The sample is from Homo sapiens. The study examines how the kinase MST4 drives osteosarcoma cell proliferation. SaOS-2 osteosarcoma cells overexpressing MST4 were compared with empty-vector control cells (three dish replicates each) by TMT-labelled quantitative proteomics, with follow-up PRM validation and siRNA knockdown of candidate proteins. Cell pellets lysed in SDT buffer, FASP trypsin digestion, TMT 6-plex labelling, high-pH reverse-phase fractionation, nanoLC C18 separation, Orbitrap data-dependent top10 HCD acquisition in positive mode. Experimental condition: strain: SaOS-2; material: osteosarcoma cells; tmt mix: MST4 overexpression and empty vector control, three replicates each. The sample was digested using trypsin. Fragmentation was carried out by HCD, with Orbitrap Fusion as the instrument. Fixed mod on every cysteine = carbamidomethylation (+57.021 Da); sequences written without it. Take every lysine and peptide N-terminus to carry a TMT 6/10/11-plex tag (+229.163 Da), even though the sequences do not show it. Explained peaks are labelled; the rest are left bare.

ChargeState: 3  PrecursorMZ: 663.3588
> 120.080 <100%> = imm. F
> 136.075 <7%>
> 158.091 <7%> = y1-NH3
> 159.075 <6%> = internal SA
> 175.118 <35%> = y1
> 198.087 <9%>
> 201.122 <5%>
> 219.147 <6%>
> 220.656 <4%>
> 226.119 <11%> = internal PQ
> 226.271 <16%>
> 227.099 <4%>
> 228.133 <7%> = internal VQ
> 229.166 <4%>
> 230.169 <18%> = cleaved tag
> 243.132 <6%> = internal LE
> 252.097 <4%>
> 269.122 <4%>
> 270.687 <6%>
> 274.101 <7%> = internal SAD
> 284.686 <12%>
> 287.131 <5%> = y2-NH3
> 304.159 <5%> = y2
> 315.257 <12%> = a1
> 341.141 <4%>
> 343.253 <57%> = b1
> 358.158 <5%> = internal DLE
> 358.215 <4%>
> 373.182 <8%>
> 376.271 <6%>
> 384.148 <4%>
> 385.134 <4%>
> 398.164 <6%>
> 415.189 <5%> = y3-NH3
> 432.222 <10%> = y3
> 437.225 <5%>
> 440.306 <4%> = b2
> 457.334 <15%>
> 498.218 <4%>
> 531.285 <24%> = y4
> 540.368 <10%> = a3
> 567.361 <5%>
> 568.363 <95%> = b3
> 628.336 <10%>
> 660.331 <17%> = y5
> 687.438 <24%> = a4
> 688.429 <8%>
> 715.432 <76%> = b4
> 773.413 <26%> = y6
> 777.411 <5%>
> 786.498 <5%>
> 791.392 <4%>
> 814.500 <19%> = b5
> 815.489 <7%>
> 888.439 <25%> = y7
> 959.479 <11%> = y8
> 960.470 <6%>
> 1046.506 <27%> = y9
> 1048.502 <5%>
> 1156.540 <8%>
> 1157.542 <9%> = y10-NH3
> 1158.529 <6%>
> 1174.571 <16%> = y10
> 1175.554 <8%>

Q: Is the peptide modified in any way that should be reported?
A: No.

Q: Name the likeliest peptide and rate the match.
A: LPQFVQSADLEVQER
Assignment confidence: 99%